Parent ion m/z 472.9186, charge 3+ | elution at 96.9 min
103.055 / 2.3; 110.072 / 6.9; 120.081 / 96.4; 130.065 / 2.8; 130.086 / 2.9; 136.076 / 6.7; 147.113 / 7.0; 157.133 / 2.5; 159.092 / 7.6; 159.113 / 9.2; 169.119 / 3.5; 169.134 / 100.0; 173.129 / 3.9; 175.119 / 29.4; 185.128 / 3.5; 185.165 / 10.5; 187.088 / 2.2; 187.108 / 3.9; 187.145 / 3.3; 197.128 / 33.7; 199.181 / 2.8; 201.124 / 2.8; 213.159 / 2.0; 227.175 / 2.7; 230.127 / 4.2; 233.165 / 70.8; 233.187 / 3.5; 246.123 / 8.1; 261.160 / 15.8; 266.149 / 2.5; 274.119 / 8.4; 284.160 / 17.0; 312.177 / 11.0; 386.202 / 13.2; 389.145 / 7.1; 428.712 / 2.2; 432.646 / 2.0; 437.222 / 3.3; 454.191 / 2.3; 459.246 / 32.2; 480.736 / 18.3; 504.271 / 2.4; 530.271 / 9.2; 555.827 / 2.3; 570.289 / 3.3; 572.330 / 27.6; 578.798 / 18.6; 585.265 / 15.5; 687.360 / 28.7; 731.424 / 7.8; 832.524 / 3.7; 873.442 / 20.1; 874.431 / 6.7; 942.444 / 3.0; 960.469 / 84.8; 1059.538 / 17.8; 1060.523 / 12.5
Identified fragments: y1 +R 175.119, y2 +H 312.177, y3 +F 459.246, y3(2+) 230.127, y4 +I 572.330, y5 +D 687.360, y6 +W 873.442, y6(2+) 437.222, y7 +S 960.469, y7(2+) 480.736, y8 +V 1059.538, y8(2+) 530.271, y9(2+) +P 578.798, y9(3+) 386.202, b2 +IF 261.160, y6-NH3(2+) 428.712, y9-NH3(2+) 570.289, a2 233.165, VS-CO internal 159.113, PV-CO internal 169.134, VS internal 187.108, PV internal 197.128, SW-CO internal 246.123, PVS-H2O internal 266.149, SW internal 274.119, PVS internal 284.160, SWD internal 389.145, PVSWD internal 585.265, imm. H 110.072, imm. F 120.081, imm. W 159.092
Possible peptides:
1) IFPVSWDIFHR: confident, 99%
Modified residues: none | Calculated monoisotopic mass: 1415.7350 Da | Intensity explained: 87% | From protein: Xanthine-guanine phosphoribosyltransferase (gpt, A0A3G8M0B4) | Neutral mass: 1415.734 Da | Order not fixed by the main ion series: I1-F2

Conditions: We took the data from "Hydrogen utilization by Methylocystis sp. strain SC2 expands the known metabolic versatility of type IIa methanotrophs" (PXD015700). Organism(s): Methylocystis hydrogenophila. Sample conditions: strain: SC2; material: cells. Proteolytic enzyme: trypsin. MS instrument: Q Exactive.